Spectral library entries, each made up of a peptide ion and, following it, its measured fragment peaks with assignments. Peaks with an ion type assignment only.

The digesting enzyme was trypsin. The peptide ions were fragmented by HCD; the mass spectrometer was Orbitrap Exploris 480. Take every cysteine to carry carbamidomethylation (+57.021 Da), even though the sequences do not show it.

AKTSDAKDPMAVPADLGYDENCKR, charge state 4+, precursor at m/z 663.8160
102.06 8 immonium E
136.08 7 immonium Y
141.10 4 internal-PA-CO
169.10 4 internal-PA
175.12 5 y1
200.14 17 b2
245.08 2 internal-DE
284.12 18 internal-PAD
300.14 5 internal-PMA
301.19 3 b3
353.67 3 y5++
397.21 4 internal-PADL
399.21 4 internal-PMAV
409.21 3 b8++
415.17 3 internal-DPMA
454.23 3 internal-PADLG
479.89 25 y12+++
492.71 3 y7++
503.25 5 b5
521.22 6 y8++
523.25 4 b10++
558.77 15 b11++
574.29 3 b6
577.29 4 y4
577.77 10 y9++
599.30 3 b12-H2O++
608.31 12 b12++
612.62 6 y16+++
635.28 10 y10++
670.80 8 y11++
692.35 3 b14++
702.38 3 b7
706.33 5 y5
710.82 5 y12-NH3++
719.33 100 y12++
749.87 4 b15++
768.86 9 y13++
784.69 3 y21+++
799.40 5 b8-H2O
804.38 8 y14++
817.41 8 b8
818.38 15 y22+++
821.36 10 y6
869.90 2 y15++
870.41 3 y15++ M+1
916.45 2 b18++
918.42 10 y16++
984.42 7 y7
1041.45 18 y8
1116.54 7 b11
1154.52 5 y9
1215.61 9 b12
1269.55 4 y10
1340.58 3 y11
1437.65 10 y12
Confidence: 99%

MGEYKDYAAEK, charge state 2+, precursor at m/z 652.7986
102.06 52 immonium E
104.05 75 immonium M
129.10 98 y1-H2O
130.09 41 y1-NH3
136.08 24 immonium Y
143.08 5 internal-AA
147.11 86 y1
161.07 10 a2
187.07 11 internal-GE
189.07 52 b2
258.14 32 y2-H2O
276.16 32 y2
290.12 8 a3
292.17 14 internal-YK
318.11 76 b3
347.19 24 y3
350.13 13 internal-GEY
412.71 5 y7++
418.23 15 y4
421.17 4 internal-DYAA
453.18 14 a4
478.23 6 internal-GEYK
481.18 13 b4
494.24 32 y8++
549.76 28 y9-H2O++
558.76 14 y9++
581.29 37 y5
587.28 100 y10++
643.79 26 parent-H2O++
678.31 14 y6-H2O
696.32 69 y6
706.29 8 b6-H2O
724.30 24 b6
806.41 5 y7-H2O
824.42 69 y7
859.37 4 a7
887.36 11 b7
958.40 26 b8
987.48 69 y8
1001.44 4 a9
1029.44 34 b9
1116.52 17 y9
1140.47 4 b10-H2O
1155.53 6 y10-H2O
1158.48 29 b10
1173.54 50 y10
Confidence: 99%